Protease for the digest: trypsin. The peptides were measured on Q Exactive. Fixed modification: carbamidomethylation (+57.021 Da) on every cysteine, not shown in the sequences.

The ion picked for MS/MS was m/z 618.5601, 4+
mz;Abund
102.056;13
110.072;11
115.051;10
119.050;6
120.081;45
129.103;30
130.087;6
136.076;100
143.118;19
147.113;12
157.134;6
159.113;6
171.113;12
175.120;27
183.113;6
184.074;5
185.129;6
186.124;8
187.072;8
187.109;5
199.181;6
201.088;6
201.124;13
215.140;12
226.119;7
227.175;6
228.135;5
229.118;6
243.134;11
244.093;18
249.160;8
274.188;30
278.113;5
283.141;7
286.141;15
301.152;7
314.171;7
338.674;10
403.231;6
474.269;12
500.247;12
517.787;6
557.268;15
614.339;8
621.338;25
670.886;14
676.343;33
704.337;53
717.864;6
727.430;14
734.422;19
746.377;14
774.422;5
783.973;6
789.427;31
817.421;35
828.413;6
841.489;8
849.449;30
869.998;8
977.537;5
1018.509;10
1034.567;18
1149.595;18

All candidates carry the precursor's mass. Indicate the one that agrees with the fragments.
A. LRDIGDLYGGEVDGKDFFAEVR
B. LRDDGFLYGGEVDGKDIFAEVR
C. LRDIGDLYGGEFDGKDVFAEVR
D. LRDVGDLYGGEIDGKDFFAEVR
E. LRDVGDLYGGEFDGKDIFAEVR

Pick B, LRDDGFLYGGEVDGKDIFAEVR. Counting the matched b and y ions gives 5 for A, 17 for B, 5 for C, 5 for D and 11 for E.

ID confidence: 0.99
Ion assignments: 136.076: immonium Y; 704.337: b6; 120.081: immonium F; 817.421: b7; 676.343: a6; 789.427: a7; 274.188: y2; 849.449: y7; 175.120: y1; 621.338: y5; 734.422: y6; 1149.595: y10; 244.093: int(GGE); 1034.567: y9; 286.141: int(GEV); 557.268: b5; 746.377: y14 2+; 201.124: int(EV-CO); 102.056: immonium E; 474.269: y4; 500.247: b4; 115.051: int(GG); 187.072: int(GE); 186.124: int(GK); 301.152: int(DGK); 201.088: int(AE); 717.864: y13 2+; 229.118: int(EV); 517.787: y9 2+; 403.231: y3; 977.537: y8; 278.113: int(YGG)